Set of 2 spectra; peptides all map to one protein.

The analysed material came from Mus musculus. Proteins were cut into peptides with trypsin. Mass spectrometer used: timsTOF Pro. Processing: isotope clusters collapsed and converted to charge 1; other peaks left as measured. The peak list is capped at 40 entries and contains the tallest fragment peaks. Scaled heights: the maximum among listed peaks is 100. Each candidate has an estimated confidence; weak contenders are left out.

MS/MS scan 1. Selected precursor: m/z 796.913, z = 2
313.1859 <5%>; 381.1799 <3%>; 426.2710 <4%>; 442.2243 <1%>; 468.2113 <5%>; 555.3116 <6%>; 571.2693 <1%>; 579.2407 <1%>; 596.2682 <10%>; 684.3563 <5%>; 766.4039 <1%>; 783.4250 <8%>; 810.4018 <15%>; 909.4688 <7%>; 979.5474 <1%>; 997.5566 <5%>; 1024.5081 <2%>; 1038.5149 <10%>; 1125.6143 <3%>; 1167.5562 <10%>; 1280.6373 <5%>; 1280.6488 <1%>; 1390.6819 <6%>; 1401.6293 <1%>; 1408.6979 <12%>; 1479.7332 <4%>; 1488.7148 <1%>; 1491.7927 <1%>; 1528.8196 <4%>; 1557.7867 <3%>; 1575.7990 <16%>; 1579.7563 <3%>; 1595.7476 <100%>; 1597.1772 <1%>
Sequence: IAQLEEVK[hydroxyisobutyryl]QSSM[Oxidation]K (90%)
Peak labels: 313.1859 (b3+), 381.1799 (y3+), 426.2710 (b4+), 468.2113 (y4+), 555.3116 (b5+), 579.2407 (y5-NH3+), 596.2682 (y5+), 684.3563 (b6+), 766.4039 (b7-NH3+), 783.4250 (b7+), 810.4018 (y6+), 909.4688 (y7+), 979.5474 (b8-H2O+), 997.5566 (b8+), 1038.5149 (y8+), 1125.6143 (b9+), 1167.5562 (y9+), 1280.6373 (y10+), 1390.6819 (y11-H2O+), 1408.6979 (y11+), 1479.7332 (y12+)

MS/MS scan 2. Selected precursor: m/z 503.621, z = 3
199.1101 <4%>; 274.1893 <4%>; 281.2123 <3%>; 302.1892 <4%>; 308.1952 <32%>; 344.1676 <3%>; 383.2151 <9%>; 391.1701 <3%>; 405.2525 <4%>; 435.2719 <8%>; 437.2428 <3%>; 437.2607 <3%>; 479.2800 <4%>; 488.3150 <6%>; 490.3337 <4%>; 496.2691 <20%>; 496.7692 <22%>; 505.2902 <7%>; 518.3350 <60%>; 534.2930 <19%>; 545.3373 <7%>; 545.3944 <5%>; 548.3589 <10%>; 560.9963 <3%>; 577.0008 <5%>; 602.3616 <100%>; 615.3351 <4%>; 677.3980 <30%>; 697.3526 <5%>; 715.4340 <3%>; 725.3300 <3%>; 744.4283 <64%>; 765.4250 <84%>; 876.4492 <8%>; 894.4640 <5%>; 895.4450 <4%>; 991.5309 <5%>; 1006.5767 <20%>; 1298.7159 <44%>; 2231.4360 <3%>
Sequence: PLPPLPEYGGK[hydroxyisobutyryl]VR (90%)
Peak labels: 274.1893 (y2+), 308.1952 (b3+), 383.2151 (y6++), 405.2525 (b4+), 437.2428 (internal PLPE), 488.3150 (y3+), 496.2691 (y8++), 496.7692 (y8++ M+1), 518.3350 (b5+), 534.2930 (internal PPLPE), 545.3373 (y4+), 602.3616 (y5+), 697.3526 (internal PPLPEY), 744.4283 (b7+), 765.4250 (y6+), 876.4492 (y7-H2O+), 894.4640 (y7+), 991.5309 (y8+), 1298.7159 (y11+)

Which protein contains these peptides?
ATP synthase peripheral stalk subunit b, mitochondrial (Atp5pb, Q9CQQ7).

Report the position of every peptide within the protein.
PLPPLPEYGGKVR (43-55), IAQLEEVKQSSMK (132-144).

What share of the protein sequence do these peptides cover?
Covered residues: 26/256 (10%).